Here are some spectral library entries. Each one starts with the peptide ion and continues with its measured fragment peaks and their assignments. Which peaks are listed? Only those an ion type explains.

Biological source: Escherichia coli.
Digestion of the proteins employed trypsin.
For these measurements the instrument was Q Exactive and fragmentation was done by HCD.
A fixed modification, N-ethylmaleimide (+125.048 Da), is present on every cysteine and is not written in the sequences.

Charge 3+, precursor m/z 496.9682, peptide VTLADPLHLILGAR
110.072	63	imm. H
173.129	100	a2
175.119	20	y1
187.145	63	int. TL-CO
201.123	31	b2
215.140	26	int. TL
251.150	22	int. LH
303.177	18	y3
416.260	24	y4
529.346	55	y5
642.430	69	y6
779.487	76	y7
892.577	23	y8
989.623	63	y9
ID confidence: 99%

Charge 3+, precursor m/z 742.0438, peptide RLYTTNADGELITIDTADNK
102.055	15	imm. E
129.102	18	y1-H2O
136.076	4	imm. Y
147.112	3	y1
173.055	3	int. DG
187.071	17	int. AD
187.144	21	int. IT-CO
197.128	2	int. IT-H2O
215.139	18	int. IT
217.080	5	int. DT
229.116	2	int. ID
244.129	4	y2-NH3
261.155	27	y2
288.119	3	int. DTA
302.097	4	int. DGE
330.165	4	int. TID
376.182	14	y3
431.214	3	int. TIDT
433.254	5	b3
447.217	10	y4
534.302	9	b4
548.265	20	y5
617.341	2	b5-H2O
635.356	3	b5
663.292	34	y6
749.391	11	b6
776.380	24	y7
820.426	5	b7
859.409	3	y8-H2O
877.426	72	y8
935.457	28	b8
990.512	24	y9
992.475	22	b9
1093.519	13	a10
1121.517	100	b10
1206.604	10	a11
1216.602	4	b11-H2O
1234.605	40	b11
1347.693	4	b12
ID confidence: 99%

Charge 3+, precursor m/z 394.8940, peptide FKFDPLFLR
120.081	100	imm. F
158.093	8	y1-NH3
175.119	53	y1
271.178	11	y2-NH3
288.204	12	y2
435.271	93	y3
538.269	27	b4
548.360	12	y4
635.315	13	b5
ID confidence: 98%